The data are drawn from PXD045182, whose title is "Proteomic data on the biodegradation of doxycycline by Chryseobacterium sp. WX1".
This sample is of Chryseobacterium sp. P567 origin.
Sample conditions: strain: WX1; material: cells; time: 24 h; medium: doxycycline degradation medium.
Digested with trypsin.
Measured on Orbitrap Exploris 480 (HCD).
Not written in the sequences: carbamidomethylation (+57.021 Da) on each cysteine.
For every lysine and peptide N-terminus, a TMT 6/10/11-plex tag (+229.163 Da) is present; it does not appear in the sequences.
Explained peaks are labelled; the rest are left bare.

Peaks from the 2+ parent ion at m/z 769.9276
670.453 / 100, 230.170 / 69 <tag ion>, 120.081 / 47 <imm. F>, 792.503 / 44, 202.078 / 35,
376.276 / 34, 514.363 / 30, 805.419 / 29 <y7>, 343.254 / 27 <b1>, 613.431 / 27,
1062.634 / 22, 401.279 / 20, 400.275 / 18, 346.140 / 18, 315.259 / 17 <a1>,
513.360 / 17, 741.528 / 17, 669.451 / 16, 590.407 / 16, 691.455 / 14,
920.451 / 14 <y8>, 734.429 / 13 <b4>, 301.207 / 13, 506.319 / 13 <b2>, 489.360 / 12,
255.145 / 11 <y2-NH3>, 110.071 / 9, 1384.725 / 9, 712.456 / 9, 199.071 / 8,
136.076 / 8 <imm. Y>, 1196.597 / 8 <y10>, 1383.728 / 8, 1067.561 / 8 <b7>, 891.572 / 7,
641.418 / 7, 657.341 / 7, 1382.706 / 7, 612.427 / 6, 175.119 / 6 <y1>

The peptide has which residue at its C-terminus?
The residue is arginine (R).

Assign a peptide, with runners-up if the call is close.
IYIN[+0.9840]GEFVTPR 99%